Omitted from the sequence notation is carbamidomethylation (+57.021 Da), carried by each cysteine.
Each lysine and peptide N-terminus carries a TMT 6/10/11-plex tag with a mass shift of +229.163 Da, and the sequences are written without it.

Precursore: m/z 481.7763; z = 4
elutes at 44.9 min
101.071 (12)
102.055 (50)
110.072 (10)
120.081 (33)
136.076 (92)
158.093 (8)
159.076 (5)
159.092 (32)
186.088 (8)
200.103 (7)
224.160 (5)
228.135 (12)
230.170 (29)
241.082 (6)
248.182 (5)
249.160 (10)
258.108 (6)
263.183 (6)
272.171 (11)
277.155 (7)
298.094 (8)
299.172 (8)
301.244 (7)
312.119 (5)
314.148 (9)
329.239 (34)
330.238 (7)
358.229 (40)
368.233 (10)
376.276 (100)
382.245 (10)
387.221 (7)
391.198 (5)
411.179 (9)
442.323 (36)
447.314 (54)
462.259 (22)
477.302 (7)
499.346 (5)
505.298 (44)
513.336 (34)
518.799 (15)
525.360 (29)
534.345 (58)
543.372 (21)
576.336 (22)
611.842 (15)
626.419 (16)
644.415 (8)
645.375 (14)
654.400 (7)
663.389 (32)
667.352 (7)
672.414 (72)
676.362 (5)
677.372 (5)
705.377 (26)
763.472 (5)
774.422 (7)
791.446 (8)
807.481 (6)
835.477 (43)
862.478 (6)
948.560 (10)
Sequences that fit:
* VITEYLNAQESAK: 0.99
Chemical formula: C80[13C]8H144N18[15N]2O27 | Precursor mass error: +2.2 ppm | Matched intensity: 66% | Backbone bonds with an ion: 12 of 12 | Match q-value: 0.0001 | Protein: Staphylococcal nuclease domain-containing protein 1 (Snd1, Q66X93) | Protein positions: 873-885 | Neutral mass: 1923.076 Da
Interpreted peaks: 376.276: y1, 136.076: imm(Y), 672.414: b4, 534.345: y3, 447.314: y2, 102.055: imm(E), 835.477: b5, 442.323: b2, 329.239: b1, 663.389: y4, 230.170: tag ion, 525.360: b3-H2O, 543.372: b3, 645.375: y4-H2O, 228.135: internal LN, 101.071: imm(Q), 249.160: internal YL-CO, 948.560: b6, 314.148: internal NAQ, 791.446: y5, 158.093: internal NA-CO, 186.088: internal NA, 299.172: internal LNA, 644.415: a4, 774.422: y5-NH3, 654.400: b4-H2O, 200.103: internal AQ, 301.244: a1, 277.155: internal YL, 387.221: y5-H2O++, 258.108: internal QE, 807.481: a5, 862.478: y6, 391.198: internal YLN, 159.076: internal SA, 224.160: y2++

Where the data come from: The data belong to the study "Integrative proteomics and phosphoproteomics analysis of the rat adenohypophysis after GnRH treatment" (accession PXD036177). The sample was sourced from Rattus norvegicus. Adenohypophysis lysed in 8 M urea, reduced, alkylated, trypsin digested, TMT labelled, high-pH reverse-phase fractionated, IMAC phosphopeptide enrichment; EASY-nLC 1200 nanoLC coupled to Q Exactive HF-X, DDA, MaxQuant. Experimental condition: material: adenohypophysis; multiplexed conditions: negative control and GnRH (gonadorelin) treated. The sample was digested using trypsin. Dissociation method: HCD.